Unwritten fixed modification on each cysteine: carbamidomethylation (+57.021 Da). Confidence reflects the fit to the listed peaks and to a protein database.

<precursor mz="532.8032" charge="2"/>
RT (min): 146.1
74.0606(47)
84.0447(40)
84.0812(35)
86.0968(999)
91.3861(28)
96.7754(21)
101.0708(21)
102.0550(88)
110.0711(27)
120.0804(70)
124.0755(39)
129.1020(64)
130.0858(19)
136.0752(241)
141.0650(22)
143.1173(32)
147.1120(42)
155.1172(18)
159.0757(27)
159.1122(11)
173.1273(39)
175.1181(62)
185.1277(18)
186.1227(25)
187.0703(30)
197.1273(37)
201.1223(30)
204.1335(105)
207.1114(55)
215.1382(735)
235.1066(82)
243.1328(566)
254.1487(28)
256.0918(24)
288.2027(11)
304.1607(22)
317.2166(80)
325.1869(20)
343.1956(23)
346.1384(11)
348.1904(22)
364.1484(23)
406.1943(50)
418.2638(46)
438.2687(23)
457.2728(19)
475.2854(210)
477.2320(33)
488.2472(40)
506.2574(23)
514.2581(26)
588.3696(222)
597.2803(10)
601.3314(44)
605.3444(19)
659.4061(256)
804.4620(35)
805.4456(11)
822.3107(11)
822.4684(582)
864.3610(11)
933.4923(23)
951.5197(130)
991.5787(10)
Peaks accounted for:
147.1120: y1 +K
204.1335: y2 +G
317.2166: y3 +I
418.2638: y4 +T
475.2854: y5 +G
588.3696: y6 +L
659.4061: y7 +A
822.4684: y8 +Y
243.1328: b2 +IE
406.1943: b3 +Y
477.2320: b4 +A
129.1020: y1-H2O
130.0858: y1-NH3
186.1227: y2-H2O
457.2728: y5-H2O
804.4620: y8-H2O
805.4456: y8-NH3
933.4923: y9-H2O
215.1382: a2
141.0650: int(GT-H2O)
159.0757: int(GT)
185.1277: int(AL)
207.1114: int(YA-CO)
235.1066: int(YA)
343.1956: int(ALGT)
346.1384: int(EYA-H2O)
348.1904: int(YAL)
364.1484: int(EYA)
74.0606: immonium T
84.0447: immonium E-H2O
84.0812: immonium K-NH3
86.0968: immonium L/I
102.0550: immonium E
136.0752: immonium Y
Peptide candidates:
* IEYALGTIGK (prob. 99%)
Error: +0.5 ppm | Matched intensity: 84% | Bond coverage: 8 of 9 | Measured neutral mass: 1063.592 Da

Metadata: Protease used: trypsin. Data were collected with HCD fragmentation on Q Exactive.